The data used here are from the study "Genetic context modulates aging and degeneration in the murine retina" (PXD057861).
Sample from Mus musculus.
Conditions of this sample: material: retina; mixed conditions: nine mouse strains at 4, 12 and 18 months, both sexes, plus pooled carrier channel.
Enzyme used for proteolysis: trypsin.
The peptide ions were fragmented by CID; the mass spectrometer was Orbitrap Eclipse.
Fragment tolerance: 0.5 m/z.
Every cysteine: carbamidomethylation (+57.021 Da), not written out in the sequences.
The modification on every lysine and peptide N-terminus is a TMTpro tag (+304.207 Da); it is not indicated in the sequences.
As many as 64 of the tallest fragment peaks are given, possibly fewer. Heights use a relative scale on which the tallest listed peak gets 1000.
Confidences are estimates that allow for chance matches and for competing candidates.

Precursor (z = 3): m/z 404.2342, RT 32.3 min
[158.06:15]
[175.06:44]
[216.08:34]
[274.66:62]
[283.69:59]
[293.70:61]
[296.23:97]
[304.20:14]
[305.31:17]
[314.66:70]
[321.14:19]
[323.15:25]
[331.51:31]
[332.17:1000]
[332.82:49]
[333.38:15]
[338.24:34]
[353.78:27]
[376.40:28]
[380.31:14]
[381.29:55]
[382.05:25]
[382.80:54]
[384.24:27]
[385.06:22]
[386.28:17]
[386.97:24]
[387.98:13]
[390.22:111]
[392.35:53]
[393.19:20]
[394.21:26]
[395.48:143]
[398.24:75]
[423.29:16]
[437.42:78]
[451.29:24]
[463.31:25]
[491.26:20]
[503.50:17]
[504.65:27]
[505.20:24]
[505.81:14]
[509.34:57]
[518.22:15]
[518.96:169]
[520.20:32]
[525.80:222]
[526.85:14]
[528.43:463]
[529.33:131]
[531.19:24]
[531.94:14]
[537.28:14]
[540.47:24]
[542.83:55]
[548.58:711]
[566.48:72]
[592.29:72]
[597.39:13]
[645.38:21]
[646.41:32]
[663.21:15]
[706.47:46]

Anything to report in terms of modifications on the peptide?
No, there is none to report.

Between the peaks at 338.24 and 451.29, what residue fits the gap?
gap=113.05; residue=leucine or isoleucine (L/I); residue mass=113.08

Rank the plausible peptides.
SRDPLYR
Match confidence: near certain, 98%

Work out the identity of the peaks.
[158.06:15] none
[175.06:44] none
[216.08:34] none
[274.66:62] none
[283.69:59] none
[293.70:61] none
[296.23:97] none
[304.20:14] none
[305.31:17] none
[314.66:70] none
[321.14:19] none
[323.15:25] none
[331.51:31] none
[332.17:1000] y5++
[332.82:49] none
[333.38:15] none
[338.24:34] y2
[353.78:27] none
[376.40:28] none
[380.31:14] none
[381.29:55] none
[382.05:25] none
[382.80:54] none
[384.24:27] none
[385.06:22] none
[386.28:17] none
[386.97:24] none
[387.98:13] none
[390.22:111] none
[392.35:53] b1
[393.19:20] b1 isotope
[394.21:26] none
[395.48:143] none
[398.24:75] none
[423.29:16] none
[437.42:78] b5++
[451.29:24] y3
[463.31:25] none
[491.26:20] none
[503.50:17] none
[504.65:27] none
[505.20:24] none
[505.81:14] none
[509.34:57] none
[518.22:15] none
[518.96:169] b6++
[520.20:32] none
[525.80:222] none
[526.85:14] none
[528.43:463] none
[529.33:131] none
[531.19:24] none
[531.94:14] none
[537.28:14] none
[540.47:24] none
[542.83:55] none
[548.58:711] b2 or y4
[566.48:72] none
[592.29:72] none
[597.39:13] none
[645.38:21] none
[646.41:32] none
[663.21:15] none
[706.47:46] none